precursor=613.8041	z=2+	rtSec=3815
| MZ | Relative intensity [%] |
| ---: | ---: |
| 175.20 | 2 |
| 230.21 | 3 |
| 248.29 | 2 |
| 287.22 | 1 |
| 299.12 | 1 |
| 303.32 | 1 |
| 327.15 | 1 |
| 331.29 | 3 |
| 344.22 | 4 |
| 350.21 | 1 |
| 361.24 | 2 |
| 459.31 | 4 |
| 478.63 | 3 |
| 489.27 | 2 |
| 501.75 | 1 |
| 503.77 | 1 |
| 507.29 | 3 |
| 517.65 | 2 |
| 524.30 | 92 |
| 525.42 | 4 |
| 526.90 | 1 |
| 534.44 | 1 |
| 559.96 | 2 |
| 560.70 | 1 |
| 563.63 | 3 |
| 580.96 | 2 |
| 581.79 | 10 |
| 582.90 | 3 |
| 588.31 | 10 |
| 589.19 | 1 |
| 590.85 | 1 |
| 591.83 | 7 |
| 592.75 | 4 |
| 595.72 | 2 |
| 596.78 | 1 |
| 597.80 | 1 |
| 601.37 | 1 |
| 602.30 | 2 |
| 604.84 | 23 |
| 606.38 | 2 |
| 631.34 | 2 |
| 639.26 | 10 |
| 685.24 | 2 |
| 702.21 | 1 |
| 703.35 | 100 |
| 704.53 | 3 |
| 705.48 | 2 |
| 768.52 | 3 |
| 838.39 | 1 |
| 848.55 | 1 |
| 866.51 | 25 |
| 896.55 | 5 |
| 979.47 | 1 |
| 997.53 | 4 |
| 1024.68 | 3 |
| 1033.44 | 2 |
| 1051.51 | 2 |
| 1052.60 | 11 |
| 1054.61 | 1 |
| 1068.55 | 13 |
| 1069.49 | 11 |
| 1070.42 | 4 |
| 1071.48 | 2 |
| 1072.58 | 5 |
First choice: (tmt)-TQEDYWR
Match confidence: 99%
Molecular formula: C52[13C]4H80N13[15N]O17 | Calculated monoisotopic mass: 1225.5930 Da | Precursor error: +0.5 ppm | Matched intensity: 70% | Protein match: Mannosyl-oligosaccharide glucosidase (PAPYR_18, A0ABQ8UWK2) | Species: Paratrimastix pyriformis | Precursor neutral mass: 1225.594 Da | Order not fixed by the main ion series: none
Annotation: 331.29 b1, 344.22 y2-NH3, 459.31 b2, 507.29 y3-NH3, 524.30 y3, 525.42 y3 M+1, 588.31 b3, 589.19 b3 M+1, 604.84 parent-H2O^2+, 639.26 y4, 703.35 b4, 704.53 b4 M+1, 866.51 b5, 896.55 y6, 1052.60 b6

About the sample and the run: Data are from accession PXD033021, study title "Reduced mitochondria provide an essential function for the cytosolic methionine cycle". This one is from Paratrimastix pyriformis. Conditions of this sample: material: cells; tmt channels: differential centrifugation subcellular fractions (LOPIT). Digest: trypsin. Run on Orbitrap Fusion, fragmented with CID. Fragment m/z values are accurate only to about 0.5.